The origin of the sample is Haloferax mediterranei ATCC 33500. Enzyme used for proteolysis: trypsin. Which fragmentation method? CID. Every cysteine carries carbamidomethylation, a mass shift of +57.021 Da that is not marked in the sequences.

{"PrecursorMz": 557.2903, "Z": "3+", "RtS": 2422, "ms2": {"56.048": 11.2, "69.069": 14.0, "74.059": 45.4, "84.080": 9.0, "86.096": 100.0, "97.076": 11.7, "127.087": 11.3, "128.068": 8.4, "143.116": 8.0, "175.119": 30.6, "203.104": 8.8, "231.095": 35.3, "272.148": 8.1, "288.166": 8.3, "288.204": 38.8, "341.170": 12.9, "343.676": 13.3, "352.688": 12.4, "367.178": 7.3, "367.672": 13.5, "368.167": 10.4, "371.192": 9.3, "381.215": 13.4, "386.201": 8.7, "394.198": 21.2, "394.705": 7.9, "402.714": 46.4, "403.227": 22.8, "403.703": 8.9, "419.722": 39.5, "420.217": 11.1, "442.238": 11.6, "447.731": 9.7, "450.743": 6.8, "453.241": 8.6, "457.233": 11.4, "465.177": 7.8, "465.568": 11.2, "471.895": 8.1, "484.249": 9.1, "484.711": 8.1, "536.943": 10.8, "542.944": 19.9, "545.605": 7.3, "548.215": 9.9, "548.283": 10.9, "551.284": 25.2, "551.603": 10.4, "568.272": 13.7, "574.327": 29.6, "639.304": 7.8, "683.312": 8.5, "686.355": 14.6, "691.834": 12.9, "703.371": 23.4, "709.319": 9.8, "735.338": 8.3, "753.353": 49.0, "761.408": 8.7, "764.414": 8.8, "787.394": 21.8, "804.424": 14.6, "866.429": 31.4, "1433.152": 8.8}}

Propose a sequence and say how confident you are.
LTTHDAGGITEK[Carbamyl]DLR
Match probability: 90%
Not ruled out: none close

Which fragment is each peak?
86.096 = Imm-L/I, 753.353 = b8+, 402.714 = y6++, 74.059 = Imm-T, 288.204 = y2+, 231.095 = int TE, 866.429 = b9+, 175.119 = y1+, 574.327 = y4+, 551.284 = precursor-H2O+++, 703.371 = y5+, 403.227 = y3+, 787.394 = y6-NH3+, 394.198 = y6-NH3++, 686.355 = y5-NH3+, 804.424 = y6+, 568.272 = b5+, 343.676 = y5-NH3++, 691.834 = b13++, 551.603 = precursor-NH3+++, 368.167 = b8-H2O++, 484.249 = b10++, 203.104 = int TT, 386.201 = y3-NH3+, 453.241 = b4+, 683.312 = b13-NH3++, 735.338 = b8-H2O+, 639.304 = b6+, 450.743 = y7-NH3++